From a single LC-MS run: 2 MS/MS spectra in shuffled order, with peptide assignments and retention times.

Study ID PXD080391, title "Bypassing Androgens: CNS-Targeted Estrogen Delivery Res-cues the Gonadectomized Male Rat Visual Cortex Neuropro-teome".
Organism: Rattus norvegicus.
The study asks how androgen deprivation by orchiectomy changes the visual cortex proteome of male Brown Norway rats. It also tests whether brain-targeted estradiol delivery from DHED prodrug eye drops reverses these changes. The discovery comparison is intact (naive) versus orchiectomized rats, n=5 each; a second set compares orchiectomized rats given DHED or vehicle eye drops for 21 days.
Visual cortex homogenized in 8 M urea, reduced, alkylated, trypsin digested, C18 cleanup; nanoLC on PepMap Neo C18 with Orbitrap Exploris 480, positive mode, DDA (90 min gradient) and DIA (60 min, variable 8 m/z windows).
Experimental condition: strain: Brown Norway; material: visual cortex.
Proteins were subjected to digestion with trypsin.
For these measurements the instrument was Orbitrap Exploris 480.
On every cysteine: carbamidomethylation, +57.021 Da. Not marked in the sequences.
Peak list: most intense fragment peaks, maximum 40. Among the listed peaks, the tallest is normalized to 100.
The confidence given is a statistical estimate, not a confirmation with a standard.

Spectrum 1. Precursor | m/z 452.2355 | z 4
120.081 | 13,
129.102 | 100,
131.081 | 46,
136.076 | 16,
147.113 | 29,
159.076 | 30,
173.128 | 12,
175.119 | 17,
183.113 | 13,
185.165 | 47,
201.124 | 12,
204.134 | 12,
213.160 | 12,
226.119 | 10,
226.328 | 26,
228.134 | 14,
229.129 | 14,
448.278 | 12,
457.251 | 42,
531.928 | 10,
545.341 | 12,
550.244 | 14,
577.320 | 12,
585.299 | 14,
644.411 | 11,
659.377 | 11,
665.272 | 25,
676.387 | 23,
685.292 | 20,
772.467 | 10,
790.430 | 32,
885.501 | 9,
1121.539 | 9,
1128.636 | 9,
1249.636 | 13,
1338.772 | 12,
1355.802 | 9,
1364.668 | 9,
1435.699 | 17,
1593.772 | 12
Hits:
* VLSAADKTNIKN(+0.98)CWGK (confidence 98%)
Ions assigned: y1-H2O at 129.102; y1 at 147.113; a2 at 185.165; y2 at 204.134; b2 at 213.160; y14^3 at 531.928; y4 at 550.244; y5 at 665.272; y9 at 1121.539; y10 at 1249.636; y11 at 1364.668; y12 at 1435.699; y14 at 1593.772
Retention time: 37.6 min

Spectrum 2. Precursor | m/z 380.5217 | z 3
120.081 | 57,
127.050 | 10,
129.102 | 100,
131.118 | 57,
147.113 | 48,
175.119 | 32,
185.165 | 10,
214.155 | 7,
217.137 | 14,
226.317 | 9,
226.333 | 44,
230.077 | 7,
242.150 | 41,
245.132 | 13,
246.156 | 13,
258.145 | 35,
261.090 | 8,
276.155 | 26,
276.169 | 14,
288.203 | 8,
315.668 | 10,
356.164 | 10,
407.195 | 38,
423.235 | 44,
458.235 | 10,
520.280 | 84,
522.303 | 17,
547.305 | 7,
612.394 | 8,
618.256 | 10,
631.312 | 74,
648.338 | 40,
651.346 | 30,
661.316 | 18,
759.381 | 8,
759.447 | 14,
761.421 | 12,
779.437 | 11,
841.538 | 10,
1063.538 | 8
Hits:
* GGN(+0.98)MKEVFTR (confidence 95%)
Ions assigned: immonium F at 120.081; y1 at 175.119; b3 at 230.077; y2 at 276.169; y3 at 423.235; y4 at 522.303; b6 at 618.256; y5 at 651.346; y6 at 779.437
Retention time: 33.8 min